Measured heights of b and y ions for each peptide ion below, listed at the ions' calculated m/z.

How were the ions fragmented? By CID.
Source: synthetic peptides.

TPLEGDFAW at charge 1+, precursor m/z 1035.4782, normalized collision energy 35
423.203	20 = y3
441.234	100 = b4
498.256	20 = b5
595.251	130 = y5
613.283	340 = b6
724.294	150 = y6
760.351	260 = b7
831.388	1000 = b8
837.378	80 = y7
934.430	50 = y8

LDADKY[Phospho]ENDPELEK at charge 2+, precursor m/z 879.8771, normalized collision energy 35
276.155	30 = y2
389.239	100 = y3
415.182	30 = b4
422.706	40 = y7(2+)
458.178	30 = b7(2+)
487.227	50 = y8(2+)
515.200	30 = b8(2+)
518.282	20 = y4
543.277	80 = b5
572.713	30 = b9(2+)
608.742	50 = y9(2+)
615.335	1000 = y5
621.240	40 = b10(2+)
672.790	190 = y10(2+)
685.761	40 = b11(2+)
730.362	130 = y6
742.303	150 = b12(2+)
765.822	710 = y12(2+)
786.307	70 = b6
806.824	200 = b13(2+)
823.335	270 = y13(2+)
844.405	220 = y7
915.350	70 = b7
973.447	50 = y8
1029.392	70 = b8
1144.419	970 = b9
1216.477	140 = y9
1241.472	10 = b10
1344.572	60 = y10
1370.515	90 = b11
1483.599	80 = b12
1612.641	60 = b13

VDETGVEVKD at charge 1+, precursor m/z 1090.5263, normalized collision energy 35
361.208	50 = y3
445.193	20 = b4
490.251	120 = y4
502.214	80 = b5
589.319	60 = y5
601.283	110 = b6
646.341	100 = y6
730.325	680 = b7
747.388	220 = y7
829.394	510 = b8
876.431	1000 = y8
957.489	230 = b9
991.458	50 = y9

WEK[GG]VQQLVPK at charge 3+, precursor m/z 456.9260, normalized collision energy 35
147.113	50 = y1
228.663	70 = y4(2+)
244.166	1000 = y2
279.637	20 = b3(2+)
292.692	100 = y5(2+)
316.129	220 = b2
329.171	180 = b4(2+)
343.234	530 = y3
356.721	310 = y6(2+)
393.201	600 = b5(2+)
406.255	80 = y7(2+)
513.772	400 = b7(2+)
527.324	550 = y8(2+)
558.267	60 = b3
563.306	360 = b8(2+)
584.377	890 = y5
591.846	160 = y9(2+)
611.833	50 = b9(2+)
657.336	230 = b4
712.435	240 = y6
785.394	60 = b5
811.504	20 = y7
913.453	10 = b6

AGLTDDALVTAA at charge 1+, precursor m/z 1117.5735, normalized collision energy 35
458.225	15 = b5
573.251	44 = b6
644.289	74 = b7
757.373	323 = b8
856.441	1000 = b9
957.489	441 = b10
1028.526	926 = b11

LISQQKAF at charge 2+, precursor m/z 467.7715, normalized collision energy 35
166.086	200 = y1
227.175	270 = b2
237.123	50 = y2
314.207	30 = b3
349.713	20 = b6(2+)
354.687	140 = y6(2+)
365.218	30 = y3
385.232	210 = b7(2+)
411.229	70 = y7(2+)
442.266	30 = b4
493.277	60 = y4
570.325	30 = b5
621.336	50 = y5
698.420	90 = b6
708.367	1000 = y6
769.457	360 = b7
821.452	20 = y7

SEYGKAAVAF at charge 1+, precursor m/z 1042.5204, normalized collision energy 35
380.145	30 = b3
437.167	30 = b4
565.262	90 = b5
606.361	20 = y6
636.299	210 = b6
663.382	50 = y7
707.336	300 = b7
806.404	1000 = b8
826.446	110 = y8
877.441	830 = b9
955.488	10 = y9

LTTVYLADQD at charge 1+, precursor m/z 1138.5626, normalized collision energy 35
448.167	20 = y4
561.251	210 = y5
578.318	90 = b5
691.403	250 = b6
724.315	460 = y6
762.440	300 = b7
823.383	90 = y7
877.467	500 = b8
924.431	70 = y8
1005.525	1000 = b9
1025.479	30 = y9